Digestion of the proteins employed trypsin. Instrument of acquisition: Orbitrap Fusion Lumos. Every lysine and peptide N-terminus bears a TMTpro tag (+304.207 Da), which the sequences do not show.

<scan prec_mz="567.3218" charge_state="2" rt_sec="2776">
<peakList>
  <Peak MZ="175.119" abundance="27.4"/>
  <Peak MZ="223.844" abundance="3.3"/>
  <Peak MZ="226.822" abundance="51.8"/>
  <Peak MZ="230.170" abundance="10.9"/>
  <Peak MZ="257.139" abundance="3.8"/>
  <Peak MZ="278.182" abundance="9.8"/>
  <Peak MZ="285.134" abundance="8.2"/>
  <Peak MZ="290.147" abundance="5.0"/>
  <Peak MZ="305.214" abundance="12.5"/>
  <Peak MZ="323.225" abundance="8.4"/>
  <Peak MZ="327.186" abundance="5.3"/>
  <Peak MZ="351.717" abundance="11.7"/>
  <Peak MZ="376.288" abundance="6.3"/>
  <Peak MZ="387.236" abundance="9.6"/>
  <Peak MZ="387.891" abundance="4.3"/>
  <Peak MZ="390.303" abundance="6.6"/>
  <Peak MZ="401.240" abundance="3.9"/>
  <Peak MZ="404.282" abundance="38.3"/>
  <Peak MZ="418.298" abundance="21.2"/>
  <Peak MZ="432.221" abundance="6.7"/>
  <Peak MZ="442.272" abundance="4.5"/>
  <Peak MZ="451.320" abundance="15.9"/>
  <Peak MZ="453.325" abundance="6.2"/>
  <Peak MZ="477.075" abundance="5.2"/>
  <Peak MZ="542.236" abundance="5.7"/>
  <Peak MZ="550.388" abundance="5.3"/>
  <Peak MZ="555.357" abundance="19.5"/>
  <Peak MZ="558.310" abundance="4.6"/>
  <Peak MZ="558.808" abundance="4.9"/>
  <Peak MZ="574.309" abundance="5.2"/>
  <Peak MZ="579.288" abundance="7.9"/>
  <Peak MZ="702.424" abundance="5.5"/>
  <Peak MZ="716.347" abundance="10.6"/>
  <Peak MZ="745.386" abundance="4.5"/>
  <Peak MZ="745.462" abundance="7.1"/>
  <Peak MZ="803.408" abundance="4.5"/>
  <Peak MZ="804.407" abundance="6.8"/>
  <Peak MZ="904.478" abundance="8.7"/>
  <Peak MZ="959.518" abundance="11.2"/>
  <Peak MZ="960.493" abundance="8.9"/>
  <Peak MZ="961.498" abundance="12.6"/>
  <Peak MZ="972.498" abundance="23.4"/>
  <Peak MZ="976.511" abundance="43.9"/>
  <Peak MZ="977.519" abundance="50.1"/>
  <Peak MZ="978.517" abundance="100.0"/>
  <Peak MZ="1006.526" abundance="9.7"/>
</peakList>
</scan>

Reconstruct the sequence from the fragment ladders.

For the precursor at m/z 567.3218 in charge state 2+, the neutral mass is 1132.629 Da.

y ions in order from the C-terminus, measured from water plus a proton (19.018):
y1 175.119: +156.101 = R
y2 290.147: +115.028 = D
y4 432.221: +142.074 = a mass that would fit A + A
y5 579.288: +147.067 = F
y6 716.347: +137.059 = H
Step from the final y ion to the whole peptide (MH+): 417.29 = L/I with the terminal +304.21

b series, reading in from the N-terminus, initial value a proton (1.007):
b1 418.298: +417.291 = L/I with the terminal +304.21
b2 555.357: +137.059 = H
b3 702.424: +147.067 = F
b(n) 959.518: +257.094 = maybe E + Q; order not shown
Mass difference, last b ion to MH+ minus H2O: 156.11 = R

That gives LHF<gap 142.074>DR; these steps do not settle the rest. Leu and Ile weigh the same, so both are written L.

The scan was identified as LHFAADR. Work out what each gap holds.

AA accounts for the 142.074 gap (calc. 142.074).
The peptide's calculated mass is 1132.631 Da.

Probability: 99%
Ions assigned:
y1: 175.119
y2: 290.147
y4: 432.221
y5: 579.288
y6: 716.347
b1: 418.298
b2: 555.357
b3: 702.424
b4++: 387.236
b6: 959.518
a1: 390.303
p-NH3++: 558.808
tag ion: 305.214